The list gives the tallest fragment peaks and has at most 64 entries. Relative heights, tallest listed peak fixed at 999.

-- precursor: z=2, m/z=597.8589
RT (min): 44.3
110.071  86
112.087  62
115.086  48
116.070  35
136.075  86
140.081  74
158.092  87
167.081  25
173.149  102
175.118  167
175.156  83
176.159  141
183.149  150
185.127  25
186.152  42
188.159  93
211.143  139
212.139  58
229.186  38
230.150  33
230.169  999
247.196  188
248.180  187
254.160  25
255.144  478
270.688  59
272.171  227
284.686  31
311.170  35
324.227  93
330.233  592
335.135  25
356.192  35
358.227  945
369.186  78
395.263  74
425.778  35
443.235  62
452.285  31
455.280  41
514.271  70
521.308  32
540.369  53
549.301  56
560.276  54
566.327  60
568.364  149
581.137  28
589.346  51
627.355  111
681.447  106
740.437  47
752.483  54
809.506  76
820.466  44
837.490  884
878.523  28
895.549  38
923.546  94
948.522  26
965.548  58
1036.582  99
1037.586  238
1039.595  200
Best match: [+229.1629]-QPILAGNPR
P(correct): 99%
Close rivals: nothing close
Mods: a TMT 6/10/11-plex tag on the N-terminus
Calculated mass: 1193.7083 Da
Precursor error: -4.3 ppm
Share of listed intensity explained: 73%
Bonds covered: 8 of 8
Protein match: Nuclear receptor coactivator 3 (Ncoa3, O09000)
Protein positions: 872-880
Organism: Mus musculus
Neutral mass: 1193.703 Da
Order not shown by the fragments: none
Identified fragments: 230.169 whole tag; 358.227 b(1); 837.490 y(8); 330.233 a(1); 255.144 y(2)-NH3; 272.171 y(2); 175.118 y(1); 183.149 internal PI-CO; 568.364 b(3); 211.143 internal PI; 627.355 y(6); 681.447 b(4); 923.546 b(7); 324.227 internal PIL; 158.092 y(1)-NH3; 369.186 y(3)-NH3; 809.506 b(6); 395.263 internal PILA; 514.271 y(5); 443.235 y(4); 112.087 R-NH3 immonium; 566.327 internal PILAGN; 752.483 b(5); 540.369 a(3); 589.346 parent-NH3++; 740.437 y(7); 820.466 y(8)-NH3; 455.280 b(2); 895.549 a(7); 356.192 internal LAGN; 452.285 internal PILAG; 254.160 y(2)-H2O; 185.127 internal LA

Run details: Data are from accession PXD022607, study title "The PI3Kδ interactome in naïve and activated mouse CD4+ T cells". The sample originates from Mus musculus. The digesting enzyme was trypsin. The instrument was Q Exactive Plus, and the fragmentation method was HCD.